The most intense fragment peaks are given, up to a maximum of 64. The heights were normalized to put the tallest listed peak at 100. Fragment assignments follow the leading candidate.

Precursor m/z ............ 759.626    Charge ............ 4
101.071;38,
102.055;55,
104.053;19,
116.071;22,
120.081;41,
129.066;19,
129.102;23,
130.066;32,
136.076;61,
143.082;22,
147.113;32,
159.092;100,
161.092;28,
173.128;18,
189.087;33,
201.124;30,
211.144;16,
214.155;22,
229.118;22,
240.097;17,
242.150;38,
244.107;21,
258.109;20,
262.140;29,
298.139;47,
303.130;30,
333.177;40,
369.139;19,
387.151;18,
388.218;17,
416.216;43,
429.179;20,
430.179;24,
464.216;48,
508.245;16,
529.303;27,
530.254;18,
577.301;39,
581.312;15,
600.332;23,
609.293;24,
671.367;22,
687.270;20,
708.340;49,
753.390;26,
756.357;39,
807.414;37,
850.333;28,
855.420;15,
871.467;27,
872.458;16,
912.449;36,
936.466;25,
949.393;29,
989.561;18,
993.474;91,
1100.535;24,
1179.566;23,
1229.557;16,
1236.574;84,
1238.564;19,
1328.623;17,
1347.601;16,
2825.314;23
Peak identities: y1 +K = 147.11, y2 +D = 262.14, y3 +A = 333.18, y4 +M = 464.22, y5 +L = 577.30, y6 +M = 708.34, y7 +V = 807.41, y8 +E = 936.47, y9 +G = 993.47, y10 +W = 1179.57, y11 +G = 1236.57, b2 +ST = 189.09, b3 +N = 303.13, b4 +L = 416.22, b5 +L = 529.30, b6 +A = 600.33, b7 +A = 671.37, y1-H2O = 129.10, y12-NH3 = 1347.60, a2 = 161.09, a4 = 388.22, int. AA = 143.08, int. SL-CO = 173.13, int. SL = 201.12, int. QL-CO = 214.16, int. EV = 229.12, int. EQ-H2O = 240.10, int. QL = 242.15, int. GW = 244.11, int. EQ = 258.11, int. EEQ-H2O = 369.14, int. EEQ = 387.15, imm(Q) = 101.07, imm(E) = 102.06, imm(M) = 104.05, imm(W) = 159.09
Leading candidate: STNLLAAETASLEEQLQGWGEVMLMADK (high, 99%)
Modifications: none; Chemical formula: C130H211N33O46S2; Matched intensity: 63%; Organism: Homo sapiens; Observed mass: 3034.475 Da; Order not fixed by the main ion series: S1-T2, E8-Q17

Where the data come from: The biological material was derived from Homo sapiens. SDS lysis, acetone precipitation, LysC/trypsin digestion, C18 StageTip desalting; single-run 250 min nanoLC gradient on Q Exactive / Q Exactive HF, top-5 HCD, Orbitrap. Recorded for this sample: material: cell line; strain: TOV112DR. Proteins were cut into peptides with trypsin. Ion dissociation was performed by HCD.